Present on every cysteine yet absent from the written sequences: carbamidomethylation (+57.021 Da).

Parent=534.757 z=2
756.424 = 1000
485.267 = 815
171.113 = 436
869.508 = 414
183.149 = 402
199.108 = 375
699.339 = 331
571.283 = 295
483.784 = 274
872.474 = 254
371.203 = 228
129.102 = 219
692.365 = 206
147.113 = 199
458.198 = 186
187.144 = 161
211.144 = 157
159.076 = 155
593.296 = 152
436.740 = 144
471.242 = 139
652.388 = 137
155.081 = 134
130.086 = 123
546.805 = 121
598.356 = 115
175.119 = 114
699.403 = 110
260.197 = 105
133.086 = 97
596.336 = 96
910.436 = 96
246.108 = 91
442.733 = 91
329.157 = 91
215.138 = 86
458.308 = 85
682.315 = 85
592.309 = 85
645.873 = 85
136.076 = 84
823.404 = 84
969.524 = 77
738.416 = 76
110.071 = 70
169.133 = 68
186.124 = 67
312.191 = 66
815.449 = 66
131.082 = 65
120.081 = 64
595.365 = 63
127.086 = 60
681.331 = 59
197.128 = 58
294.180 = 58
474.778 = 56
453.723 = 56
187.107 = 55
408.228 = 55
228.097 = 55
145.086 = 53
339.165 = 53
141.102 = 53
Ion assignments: 147.11 y1 +K, 260.20 y2 +L, 593.30 y5 +SDM, 692.37 y6 +V, 823.40 y7 +M, 910.44 y8 +S, 159.08 b2 +TG, 246.11 b3 +S, 129.10 y1-H2O, 130.09 y1-NH3, 228.10 b3-H2O, 131.08 a2
Top hit: TGSMVSDMLK (very high)
Mods: none; Taxon: Phaffia rhodozyma; Measured neutral mass: 1067.499 Da

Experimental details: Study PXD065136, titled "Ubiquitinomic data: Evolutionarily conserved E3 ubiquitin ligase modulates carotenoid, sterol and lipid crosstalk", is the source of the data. The sample under study is from Phaffia rhodozyma. Recorded for this sample: strain: CBS 6938; material: cells; time: 12 h culture; extract: K-ε-GG ubiquitin remnant peptide enrichment. Digestion: trypsin. Fragmentation by HCD; spectra measured on Q Exactive HF-X.